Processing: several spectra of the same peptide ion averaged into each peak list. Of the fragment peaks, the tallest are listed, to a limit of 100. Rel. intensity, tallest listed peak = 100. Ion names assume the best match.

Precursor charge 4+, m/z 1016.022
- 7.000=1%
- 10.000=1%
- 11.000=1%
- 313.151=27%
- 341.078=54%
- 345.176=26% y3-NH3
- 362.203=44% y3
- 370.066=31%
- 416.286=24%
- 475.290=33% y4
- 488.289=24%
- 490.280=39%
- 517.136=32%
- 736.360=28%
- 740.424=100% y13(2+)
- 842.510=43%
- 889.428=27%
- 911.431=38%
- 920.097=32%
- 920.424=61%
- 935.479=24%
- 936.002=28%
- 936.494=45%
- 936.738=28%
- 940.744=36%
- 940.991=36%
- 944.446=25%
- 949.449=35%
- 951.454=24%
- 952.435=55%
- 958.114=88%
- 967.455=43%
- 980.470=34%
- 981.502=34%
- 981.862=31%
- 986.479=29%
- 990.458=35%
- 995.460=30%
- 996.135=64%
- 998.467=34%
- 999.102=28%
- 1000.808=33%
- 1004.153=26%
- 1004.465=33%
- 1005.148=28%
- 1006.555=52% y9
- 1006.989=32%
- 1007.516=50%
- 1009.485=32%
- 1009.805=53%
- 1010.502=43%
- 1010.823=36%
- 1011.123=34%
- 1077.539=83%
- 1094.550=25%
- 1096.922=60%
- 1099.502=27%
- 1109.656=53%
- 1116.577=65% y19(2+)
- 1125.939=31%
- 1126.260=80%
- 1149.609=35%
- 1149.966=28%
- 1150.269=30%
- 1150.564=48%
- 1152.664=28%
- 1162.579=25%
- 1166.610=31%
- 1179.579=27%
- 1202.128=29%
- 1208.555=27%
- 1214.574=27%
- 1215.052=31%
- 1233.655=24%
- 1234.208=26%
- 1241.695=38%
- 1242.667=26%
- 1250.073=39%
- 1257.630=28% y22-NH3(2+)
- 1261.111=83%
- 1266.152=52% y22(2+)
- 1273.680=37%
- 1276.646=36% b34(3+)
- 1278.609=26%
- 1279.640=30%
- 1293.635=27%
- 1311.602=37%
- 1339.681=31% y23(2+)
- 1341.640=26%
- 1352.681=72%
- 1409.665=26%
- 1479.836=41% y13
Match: RVGSLGWAN(+0.98)KAQNFEAVAQYQFDFGLRPSLAYLQSK [tentative]; or RVGSLGWANKAQN(+0.98)FEAVAQYQFDFGLRPSLAYLQSK [speculative]
Source protein: Outer membrane porin C (ompC, P06996) | Species: Escherichia coli

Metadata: Sample organism: Escherichia coli. Ion dissociation was performed by HCD.